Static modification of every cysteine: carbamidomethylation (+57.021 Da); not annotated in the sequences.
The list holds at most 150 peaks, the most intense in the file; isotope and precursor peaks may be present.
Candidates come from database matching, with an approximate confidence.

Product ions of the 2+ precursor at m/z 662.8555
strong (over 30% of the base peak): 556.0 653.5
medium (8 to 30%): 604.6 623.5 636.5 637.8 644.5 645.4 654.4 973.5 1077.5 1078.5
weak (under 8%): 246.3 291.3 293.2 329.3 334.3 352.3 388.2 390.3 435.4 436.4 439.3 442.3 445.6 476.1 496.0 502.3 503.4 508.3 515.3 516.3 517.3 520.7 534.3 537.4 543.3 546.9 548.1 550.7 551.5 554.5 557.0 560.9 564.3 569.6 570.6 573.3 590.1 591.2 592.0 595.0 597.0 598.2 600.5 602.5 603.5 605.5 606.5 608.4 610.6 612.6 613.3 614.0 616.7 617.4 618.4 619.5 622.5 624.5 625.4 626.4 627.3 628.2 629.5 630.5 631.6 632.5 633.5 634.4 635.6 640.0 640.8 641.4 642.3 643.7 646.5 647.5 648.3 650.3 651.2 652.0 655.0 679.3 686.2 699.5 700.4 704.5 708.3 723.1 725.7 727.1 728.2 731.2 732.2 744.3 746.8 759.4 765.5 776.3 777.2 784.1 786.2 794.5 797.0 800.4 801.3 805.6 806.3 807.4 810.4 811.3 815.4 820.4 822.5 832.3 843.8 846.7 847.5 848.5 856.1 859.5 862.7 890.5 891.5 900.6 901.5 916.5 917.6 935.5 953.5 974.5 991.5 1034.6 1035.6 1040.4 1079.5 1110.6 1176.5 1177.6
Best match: TLHGGCPVLVGSK [0.99]
Mods: only the fixed ones
Formula: C57H97N17O17S
Calculated mass: 1323.6969 Da
Intensity explained: 33%
Order taken from the database: T1-L2, P7-V8, G11-K13
Interpreted peaks: 352.3 -> b3; 390.3 -> y4; 556.0 -> y11²⁺; 626.4 -> b6; 627.3 -> b6+i; 653.5 -> precursor-H2O²⁺; 699.5 -> y7; 700.4 -> y7+i; 822.5 -> b8; 859.5 -> y8; 916.5 -> y9; 917.6 -> y9+i; 935.5 -> b9; 973.5 -> y10; 974.5 -> y10+i; 1034.6 -> b10; 1035.6 -> b10+i

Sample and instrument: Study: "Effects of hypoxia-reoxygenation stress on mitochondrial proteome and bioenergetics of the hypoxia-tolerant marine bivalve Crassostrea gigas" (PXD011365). The sample analysed here came from Magallana gigas. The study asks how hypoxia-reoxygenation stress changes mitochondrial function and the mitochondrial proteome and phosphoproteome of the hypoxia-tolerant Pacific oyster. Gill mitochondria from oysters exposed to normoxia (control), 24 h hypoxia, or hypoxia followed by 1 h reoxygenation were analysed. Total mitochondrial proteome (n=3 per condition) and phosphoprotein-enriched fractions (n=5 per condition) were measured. Conditions of this sample: material: gill mitochondria; extract: phosphoprotein-enriched mitochondrial proteins. The proteins underwent trypsin digestion. Low-resolution MS/MS; allow 0.5 m/z on fragment masses.